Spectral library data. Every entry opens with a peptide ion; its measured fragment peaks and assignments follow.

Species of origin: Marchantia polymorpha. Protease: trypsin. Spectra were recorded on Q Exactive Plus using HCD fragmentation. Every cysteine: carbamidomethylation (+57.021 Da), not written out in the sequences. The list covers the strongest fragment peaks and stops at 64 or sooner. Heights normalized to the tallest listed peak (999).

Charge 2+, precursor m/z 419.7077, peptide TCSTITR
m/z=100.076 | h=85,
m/z=101.071 | h=111,
m/z=102.055 | h=36,
m/z=104.054 | h=30,
m/z=112.087 | h=50 | annotation=immonium R-17,
m/z=113.071 | h=31,
m/z=115.087 | h=57,
m/z=116.071 | h=33,
m/z=116.082 | h=34,
m/z=119.082 | h=629,
m/z=127.087 | h=76,
m/z=128.071 | h=33,
m/z=128.082 | h=35,
m/z=129.066 | h=38,
m/z=129.102 | h=169,
m/z=130.087 | h=55,
m/z=131.082 | h=67,
m/z=133.043 | h=46 | annotation=immonium C(cam),
m/z=141.066 | h=40,
m/z=143.082 | h=42,
m/z=145.097 | h=107,
m/z=147.113 | h=123,
m/z=149.023 | h=248,
m/z=153.065 | h=32,
m/z=158.092 | h=76 | annotation=y(1)-17,
m/z=159.076 | h=119,
m/z=159.099 | h=47,
m/z=171.076 | h=47,
m/z=171.113 | h=33,
m/z=172.073 | h=34,
m/z=175.119 | h=370 | annotation=y(1),
m/z=186.088 | h=35,
m/z=215.115 | h=30,
m/z=220.075 | h=31,
m/z=227.048 | h=107,
m/z=230.113 | h=36,
m/z=232.142 | h=45,
m/z=234.090 | h=121 | annotation=a(2),
m/z=240.135 | h=35,
m/z=258.109 | h=35,
m/z=259.140 | h=66 | annotation=y(2)-17,
m/z=262.085 | h=238 | annotation=b(2),
m/z=276.166 | h=135 | annotation=y(2),
m/z=280.161 | h=34 | annotation=y(5)-18(2+),
m/z=303.178 | h=31,
m/z=304.161 | h=84,
m/z=314.675 | h=53,
m/z=347.167 | h=31,
m/z=351.667 | h=32,
m/z=360.182 | h=41 | annotation=y(6)-18(2+),
m/z=369.183 | h=74 | annotation=y(6)(2+),
m/z=389.249 | h=107 | annotation=y(3),
m/z=398.153 | h=33,
m/z=462.195 | h=34,
m/z=485.285 | h=41,
m/z=490.299 | h=187 | annotation=y(4),
m/z=504.242 | h=36,
m/z=559.321 | h=46 | annotation=y(5)-18,
m/z=577.330 | h=999 | annotation=y(5),
m/z=634.319 | h=30,
m/z=635.319 | h=65,
m/z=686.341 | h=33,
m/z=724.310 | h=34,
m/z=737.358 | h=160 | annotation=y(6)
How sure: very strong, 99%

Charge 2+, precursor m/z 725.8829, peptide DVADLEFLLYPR
m/z=101.071 | h=35,
m/z=102.055 | h=30 | annotation=immonium E,
m/z=104.168 | h=35,
m/z=120.081 | h=86 | annotation=immonium F,
m/z=127.086 | h=37,
m/z=129.102 | h=69,
m/z=136.075 | h=39 | annotation=immonium Y,
m/z=147.112 | h=44,
m/z=169.096 | h=39,
m/z=169.133 | h=49,
m/z=173.128 | h=46,
m/z=175.119 | h=135 | annotation=y(1),
m/z=187.071 | h=37 | annotation=internal-AD,
m/z=187.107 | h=999 | annotation=a(2),
m/z=187.124 | h=29,
m/z=201.123 | h=192 | annotation=internal-DL-28,
m/z=213.159 | h=38,
m/z=215.102 | h=701 | annotation=b(2),
m/z=215.135 | h=29,
m/z=229.117 | h=149 | annotation=internal-DL,
m/z=243.134 | h=80 | annotation=internal-LE,
m/z=255.146 | h=88 | annotation=y(2)-17,
m/z=255.169 | h=32,
m/z=272.124 | h=40,
m/z=272.170 | h=464 | annotation=y(2),
m/z=285.156 | h=30,
m/z=286.139 | h=165 | annotation=b(3),
m/z=300.155 | h=93 | annotation=internal-ADL,
m/z=312.154 | h=41,
m/z=344.143 | h=32,
m/z=358.159 | h=88 | annotation=internal-DLE,
m/z=390.200 | h=44 | annotation=internal-LEF,
m/z=399.219 | h=33 | annotation=internal-VADL,
m/z=401.163 | h=225 | annotation=b(4),
m/z=415.180 | h=52,
m/z=418.207 | h=47 | annotation=y(3)-17,
m/z=429.196 | h=52 | annotation=internal-ADLE,
m/z=435.233 | h=619 | annotation=y(3),
m/z=486.257 | h=43 | annotation=a(5),
m/z=505.223 | h=31,
m/z=514.248 | h=66 | annotation=b(5),
m/z=548.318 | h=299 | annotation=y(4),
m/z=565.296 | h=30,
m/z=643.287 | h=62 | annotation=b(6),
m/z=661.402 | h=281 | annotation=y(5),
m/z=706.357 | h=51,
m/z=729.370 | h=49,
m/z=730.375 | h=90,
m/z=790.355 | h=50 | annotation=b(7),
m/z=808.467 | h=549 | annotation=y(6),
m/z=819.438 | h=32,
m/z=830.467 | h=31,
m/z=903.440 | h=46 | annotation=b(8),
m/z=927.491 | h=33,
m/z=932.518 | h=36,
m/z=937.510 | h=540 | annotation=y(7),
m/z=978.535 | h=48,
m/z=1021.510 | h=47,
m/z=1050.589 | h=288 | annotation=y(8),
m/z=1051.611 | h=79,
m/z=1165.622 | h=353 | annotation=y(9),
m/z=1178.531 | h=44,
m/z=1221.634 | h=35,
m/z=1236.656 | h=470 | annotation=y(10)
How sure: very strong, 99%

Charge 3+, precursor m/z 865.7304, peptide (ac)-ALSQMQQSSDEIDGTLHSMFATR
m/z=101.071 | h=208 | annotation=immonium Q,
m/z=173.128 | h=175 | annotation=internal-LS-28,
m/z=175.118 | h=155 | annotation=y(1),
m/z=183.112 | h=159 | annotation=internal-LS-18,
m/z=201.122 | h=225 | annotation=internal-LS,
m/z=216.097 | h=603 | annotation=internal-SQ,
m/z=227.138 | h=999 | annotation=b(2),
m/z=228.138 | h=117,
m/z=260.105 | h=173 | annotation=internal-QM,
m/z=276.165 | h=98 | annotation=y(2),
m/z=284.159 | h=266,
m/z=286.175 | h=91 | annotation=a(3),
m/z=296.159 | h=414 | annotation=b(3)-18,
m/z=311.171 | h=158 | annotation=internal-LSQ-18,
m/z=314.170 | h=420 | annotation=b(3),
m/z=329.181 | h=252 | annotation=internal-LSQ,
m/z=347.202 | h=105 | annotation=y(3),
m/z=371.137 | h=106,
m/z=383.226 | h=89,
m/z=388.162 | h=148 | annotation=internal-QMQ,
m/z=424.217 | h=265 | annotation=b(4)-18,
m/z=425.205 | h=84 | annotation=y(7)(2+),
m/z=442.228 | h=363 | annotation=b(4),
m/z=494.271 | h=167 | annotation=y(4),
m/z=560.780 | h=189 | annotation=y(10)(2+),
m/z=561.274 | h=82,
m/z=573.268 | h=196 | annotation=b(5),
m/z=618.292 | h=185 | annotation=y(11)(2+),
m/z=625.313 | h=119 | annotation=y(5),
m/z=674.833 | h=105 | annotation=y(12)(2+),
m/z=712.342 | h=383 | annotation=y(6),
m/z=739.360 | h=126 | annotation=y(13)(2+),
m/z=755.333 | h=92,
m/z=796.867 | h=127 | annotation=y(14)(2+),
m/z=840.386 | h=343 | annotation=y(15)(2+),
m/z=849.401 | h=426 | annotation=y(7),
m/z=874.900 | h=119 | annotation=y(16)-18(2+),
m/z=883.901 | h=675 | annotation=y(16)(2+),
m/z=884.892 | h=139,
m/z=938.925 | h=277 | annotation=y(17)-18(2+),
m/z=939.418 | h=554 | annotation=y(17)-17(2+),
m/z=947.932 | h=303 | annotation=y(17)(2+),
m/z=962.486 | h=172 | annotation=y(8),
m/z=994.442 | h=170,
m/z=1001.545 | h=173,
m/z=1002.953 | h=238 | annotation=y(18)-18(2+),
m/z=1003.447 | h=588 | annotation=b(9),
m/z=1011.962 | h=228 | annotation=y(18)(2+),
m/z=1059.960 | h=134,
m/z=1063.513 | h=81,
m/z=1068.478 | h=91 | annotation=y(19)-18(2+),
m/z=1068.962 | h=81 | annotation=y(19)-17(2+),
m/z=1072.584 | h=203,
m/z=1077.478 | h=551 | annotation=y(19)(2+),
m/z=1120.552 | h=459 | annotation=y(10),
m/z=1133.000 | h=122 | annotation=y(20)-17(2+),
m/z=1133.487 | h=138,
m/z=1141.988 | h=84,
m/z=1185.029 | h=155 | annotation=y(21)(2+),
m/z=1201.627 | h=232,
m/z=1235.580 | h=404 | annotation=y(11),
m/z=1312.631 | h=101,
m/z=1329.688 | h=219,
m/z=1348.653 | h=142 | annotation=y(12)
How sure: very strong, 99%